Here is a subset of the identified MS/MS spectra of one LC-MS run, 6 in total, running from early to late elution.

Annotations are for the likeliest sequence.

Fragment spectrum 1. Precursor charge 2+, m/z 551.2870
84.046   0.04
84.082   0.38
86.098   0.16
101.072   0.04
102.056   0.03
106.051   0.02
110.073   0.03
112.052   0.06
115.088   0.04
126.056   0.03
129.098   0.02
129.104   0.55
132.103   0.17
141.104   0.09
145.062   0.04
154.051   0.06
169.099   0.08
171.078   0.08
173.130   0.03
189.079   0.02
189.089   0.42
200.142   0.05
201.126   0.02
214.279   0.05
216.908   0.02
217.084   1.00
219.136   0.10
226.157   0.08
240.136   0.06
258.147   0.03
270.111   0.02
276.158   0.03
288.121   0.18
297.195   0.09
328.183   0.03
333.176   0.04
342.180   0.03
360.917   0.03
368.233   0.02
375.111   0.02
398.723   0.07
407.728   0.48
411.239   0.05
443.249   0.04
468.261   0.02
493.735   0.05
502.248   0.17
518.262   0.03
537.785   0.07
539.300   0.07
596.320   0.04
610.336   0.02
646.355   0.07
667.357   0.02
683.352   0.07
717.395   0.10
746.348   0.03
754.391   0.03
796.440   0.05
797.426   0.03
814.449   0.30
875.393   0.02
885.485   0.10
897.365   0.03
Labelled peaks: 132.103 y(1) +L, 219.136 y(2) +S, 276.158 y(3) +G, 518.262 y(6) +NGA, 646.355 y(7) +K, 717.395 y(8) +A, 814.449 y(9) +P, 407.728 y(9)(2+), 885.485 y(10) +A, 443.249 y(10)(2+), 217.084 b(2) +SE, 288.121 b(3) +A, 201.126 y(2)-H2O, 258.147 y(3)-H2O, 796.440 y(9)-H2O, 797.426 y(9)-NH3, 398.723 y(9)-H2O(2+), 270.111 b(3)-H2O, 189.089 a(2), 141.104 int. AP-CO, 145.062 int. GS, 169.099 int. AP, 200.142 int. AK, 240.136 int. APA, 297.195 int. PAK, 368.233 int. APAK, 411.239 int. PAKN, 468.261 int. PAKNG, 539.300 int. PAKNGA, 84.046 imm(E-H2O), 84.082 imm(K-NH3), 86.098 imm(L/I), 102.056 imm(E)
Assignment: SEAPAKNGAGSL (near certain, 99%)
Calculated mass: 1100.5462 Da
Precursor mass error: +12.0 ppm
Taxon: Homo sapiens
Order not fixed by the main ion series: S1-E2, N7-A9

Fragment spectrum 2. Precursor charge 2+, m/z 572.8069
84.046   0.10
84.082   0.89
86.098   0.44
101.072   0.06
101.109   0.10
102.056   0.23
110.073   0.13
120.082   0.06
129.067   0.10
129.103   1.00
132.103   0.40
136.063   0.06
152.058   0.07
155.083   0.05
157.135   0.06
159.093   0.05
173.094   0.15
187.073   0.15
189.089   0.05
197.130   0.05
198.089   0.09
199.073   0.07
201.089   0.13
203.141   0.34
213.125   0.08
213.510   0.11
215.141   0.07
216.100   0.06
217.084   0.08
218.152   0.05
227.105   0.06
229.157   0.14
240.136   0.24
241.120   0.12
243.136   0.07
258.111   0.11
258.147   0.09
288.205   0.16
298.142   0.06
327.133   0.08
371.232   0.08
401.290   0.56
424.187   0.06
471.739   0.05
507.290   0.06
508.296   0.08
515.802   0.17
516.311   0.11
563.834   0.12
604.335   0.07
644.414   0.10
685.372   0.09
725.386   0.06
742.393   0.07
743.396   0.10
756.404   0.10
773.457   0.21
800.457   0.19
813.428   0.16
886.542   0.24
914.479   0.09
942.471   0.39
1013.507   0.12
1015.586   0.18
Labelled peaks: 132.103 y(1) +L, 203.141 y(2) +A, 201.089 b(2) +AE, 685.372 b(6), 756.404 b(7) +A, 813.428 b(8) +G, 942.471 b(9) +E, 471.739 b(9)(2+), 1013.507 b(10) +A, 173.094 a(2), 914.479 a(9), 258.111 int. AGE, 84.046 imm(E-H2O), 86.098 imm(L/I), 101.072 imm(Q), 102.056 imm(E)
Assignment: AEQRVTAGEAL (near certain, 99%)
Calculated mass: 1143.5884 Da
Precursor mass error: +9.5 ppm
Taxon: Homo sapiens
Order not fixed by the main ion series: A1-E2, Q3-T6
Further peaks fit a co-eluting peptide: KEIEKDLRL, charge 2, m/z 572.35; its peaks: 258.147 b(2), 288.205 y(2), 371.232 b(3), 401.290 y(3), 516.311 y(4), 644.414 y(5), 743.396 b(6), 773.457 y(6), 886.542 y(7), 1015.586 y(8)

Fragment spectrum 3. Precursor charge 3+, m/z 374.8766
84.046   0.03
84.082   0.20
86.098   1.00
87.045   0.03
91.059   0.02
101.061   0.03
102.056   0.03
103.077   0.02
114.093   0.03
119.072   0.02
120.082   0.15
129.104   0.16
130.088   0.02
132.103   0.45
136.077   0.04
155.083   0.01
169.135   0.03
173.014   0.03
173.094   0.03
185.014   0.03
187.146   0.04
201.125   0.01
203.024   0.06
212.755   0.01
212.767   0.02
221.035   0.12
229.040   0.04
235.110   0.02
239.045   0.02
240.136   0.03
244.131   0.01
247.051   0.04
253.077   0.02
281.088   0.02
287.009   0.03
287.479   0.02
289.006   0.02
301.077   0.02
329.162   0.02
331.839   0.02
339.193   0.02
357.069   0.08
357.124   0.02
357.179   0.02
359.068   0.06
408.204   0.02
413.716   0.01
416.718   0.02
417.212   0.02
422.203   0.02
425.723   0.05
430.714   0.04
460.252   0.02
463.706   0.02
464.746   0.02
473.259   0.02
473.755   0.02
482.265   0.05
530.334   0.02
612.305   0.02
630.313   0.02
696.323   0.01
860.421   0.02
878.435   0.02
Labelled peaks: 132.103 y(1) +L, 630.313 b(5), 878.435 b(7) +FT, 114.093 y(1)-H2O, 240.136 b(2)-H2O, 612.305 b(5)-H2O, 860.421 b(7)-H2O, 430.714 b(7)-H2O(2+), 244.131 int. KD, 84.046 imm(E-H2O), 84.082 imm(K-NH3), 86.098 imm(L/I), 102.056 imm(E), 120.082 imm(F)
Assignment: KEEKDFTIL (very likely, 90%)
Calculated mass: 1121.5968 Da
Precursor mass error: +9.9 ppm
Taxon: Homo sapiens
Order not fixed by the main ion series: K1-D5, F6-T7

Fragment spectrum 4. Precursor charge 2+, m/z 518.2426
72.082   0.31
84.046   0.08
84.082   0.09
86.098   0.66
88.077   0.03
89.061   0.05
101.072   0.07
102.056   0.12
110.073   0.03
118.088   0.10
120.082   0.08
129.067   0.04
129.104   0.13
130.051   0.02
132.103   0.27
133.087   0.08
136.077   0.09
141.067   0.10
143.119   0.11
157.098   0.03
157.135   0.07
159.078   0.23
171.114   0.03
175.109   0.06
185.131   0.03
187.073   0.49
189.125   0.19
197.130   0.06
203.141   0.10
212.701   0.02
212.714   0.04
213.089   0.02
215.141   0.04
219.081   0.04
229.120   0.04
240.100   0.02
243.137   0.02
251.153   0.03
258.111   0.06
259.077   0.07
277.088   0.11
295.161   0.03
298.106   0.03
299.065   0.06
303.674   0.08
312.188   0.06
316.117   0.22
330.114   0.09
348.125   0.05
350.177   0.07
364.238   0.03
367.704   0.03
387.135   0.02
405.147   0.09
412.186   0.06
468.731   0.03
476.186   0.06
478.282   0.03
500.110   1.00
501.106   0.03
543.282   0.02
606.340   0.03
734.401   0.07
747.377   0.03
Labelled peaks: 132.103 y(1) +L, 203.141 y(2) +A, 350.177 y(3) +M[Oxidation], 187.073 b(2) +GE, 316.117 b(3) +E, 185.131 y(2)-H2O, 543.282 y(6)-CH4SO, 298.106 b(3)-H2O, 159.078 a(2), 240.100 int. GAE-H2O, 258.111 int. GAE, 330.114 int. AEM[Oxidation]-H2O, 348.125 int. AEM[Oxidation], 405.147 int. GAEM[Oxidation], 84.046 imm(E-H2O), 86.098 imm(L/I), 102.056 imm(E)
Assignment: GEEIGAEM[Oxidation]AL (near certain, 99%)
Calculated mass: 1034.4590 Da
Precursor mass error: +11.2 ppm
Taxon: Homo sapiens
Order not fixed by the main ion series: G1-E2, I4-E7

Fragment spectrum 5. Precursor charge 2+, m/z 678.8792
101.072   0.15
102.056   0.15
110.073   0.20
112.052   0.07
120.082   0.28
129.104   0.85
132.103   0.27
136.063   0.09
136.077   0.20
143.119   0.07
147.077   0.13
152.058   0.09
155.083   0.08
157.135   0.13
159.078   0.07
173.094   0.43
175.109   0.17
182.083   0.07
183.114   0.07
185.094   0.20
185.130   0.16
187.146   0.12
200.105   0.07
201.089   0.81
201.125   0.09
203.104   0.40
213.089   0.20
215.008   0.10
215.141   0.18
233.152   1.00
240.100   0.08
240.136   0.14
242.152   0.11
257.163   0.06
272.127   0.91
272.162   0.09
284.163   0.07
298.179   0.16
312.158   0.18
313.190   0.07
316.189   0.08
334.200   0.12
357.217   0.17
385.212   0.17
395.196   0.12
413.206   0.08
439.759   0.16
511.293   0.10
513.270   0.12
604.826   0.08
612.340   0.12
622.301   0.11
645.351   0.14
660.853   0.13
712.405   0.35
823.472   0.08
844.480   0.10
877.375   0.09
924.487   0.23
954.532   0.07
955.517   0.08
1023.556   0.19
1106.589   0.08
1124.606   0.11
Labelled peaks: 132.103 y(1) +L, 233.152 y(2) +T, 334.200 y(3) +T, 645.351 y(6) +PDV, 844.480 y(8) +KA, 201.089 b(2) +AE, 272.127 b(3) +A, 385.212 b(4) +L, 513.270 b(5) +Q, 712.405 b(7) +KA, 924.487 b(9) +PD, 1023.556 b(10) +V, 1124.606 b(11) +T, 215.141 y(2)-H2O, 316.189 y(3)-H2O, 954.532 y(9)-H2O, 955.517 y(9)-NH3, 1106.589 b(11)-H2O, 173.094 a(2), 357.217 a(4), 157.135 int. AL-CO, 175.109 int. TT-CO, 183.114 int. VT-H2O, 185.094 int. PD-CO, 185.130 int. AL, 201.125 int. VT, 203.104 int. TT, 213.089 int. PD, 242.152 int. LQ, 257.163 int. QK, 312.158 int. PDV, 313.190 int. ALQ, 413.206 int. PDVT, 101.072 imm(Q), 102.056 imm(E)
Assignment: AEALQKAPDVTTL (near certain, 99%)
Calculated mass: 1355.7296 Da
Precursor mass error: +10.5 ppm
Taxon: Homo sapiens
Order not fixed by the main ion series: A1-E2, K6-A7, P8-D9

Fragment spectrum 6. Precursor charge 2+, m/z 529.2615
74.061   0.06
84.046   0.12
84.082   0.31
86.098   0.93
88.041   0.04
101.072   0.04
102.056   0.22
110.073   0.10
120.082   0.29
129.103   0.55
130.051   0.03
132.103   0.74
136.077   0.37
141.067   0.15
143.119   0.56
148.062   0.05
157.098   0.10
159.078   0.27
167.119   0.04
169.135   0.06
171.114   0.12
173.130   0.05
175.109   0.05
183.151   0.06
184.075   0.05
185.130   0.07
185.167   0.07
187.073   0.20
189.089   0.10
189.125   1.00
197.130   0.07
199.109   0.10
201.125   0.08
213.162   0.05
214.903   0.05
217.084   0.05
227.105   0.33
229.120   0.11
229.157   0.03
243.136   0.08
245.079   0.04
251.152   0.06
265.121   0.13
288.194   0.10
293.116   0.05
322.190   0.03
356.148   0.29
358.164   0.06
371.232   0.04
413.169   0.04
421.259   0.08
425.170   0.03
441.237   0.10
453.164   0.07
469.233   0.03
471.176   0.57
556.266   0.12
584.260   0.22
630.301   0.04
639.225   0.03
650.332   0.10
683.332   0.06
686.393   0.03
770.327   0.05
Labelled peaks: 132.103 y(1) +L, 189.125 y(2) +G, 288.194 y(3) +V, 187.073 b(2) +GE, 413.169 b(4) +PE, 770.327 b(7) +EDI, 171.114 y(2)-H2O, 639.225 b(6)-H2O, 159.078 a(2), 356.148 int. EPE, 358.164 int. EDI, 471.176 int. PEED, 584.260 int. PEEDI, 683.332 int. PEEDIV, 84.046 imm(E-H2O), 86.098 imm(L/I), 88.041 imm(D), 102.056 imm(E)
Assignment: GEPEEDIVGL (near certain, 99%)
Calculated mass: 1056.4975 Da
Precursor mass error: +10.3 ppm
Taxon: Homo sapiens
Order not fixed by the main ion series: G1-E2, P3-E4, E5-I7

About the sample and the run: The sample was sourced from Homo sapiens. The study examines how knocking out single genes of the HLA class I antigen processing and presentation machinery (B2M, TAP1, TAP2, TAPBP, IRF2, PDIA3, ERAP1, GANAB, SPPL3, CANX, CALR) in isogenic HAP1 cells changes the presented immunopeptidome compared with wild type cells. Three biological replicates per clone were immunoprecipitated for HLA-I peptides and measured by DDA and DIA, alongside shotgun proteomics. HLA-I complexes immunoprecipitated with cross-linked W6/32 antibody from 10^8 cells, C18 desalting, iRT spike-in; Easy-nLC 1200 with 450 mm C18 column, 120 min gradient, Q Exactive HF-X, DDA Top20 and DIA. Sample conditions: strain: HAP1; material: cultured cells; extract: HLA class I immunopeptides (W6/32 immunoprecipitation). Digestion: none; peptides measured without protease treatment. Fragmentation technique: HCD.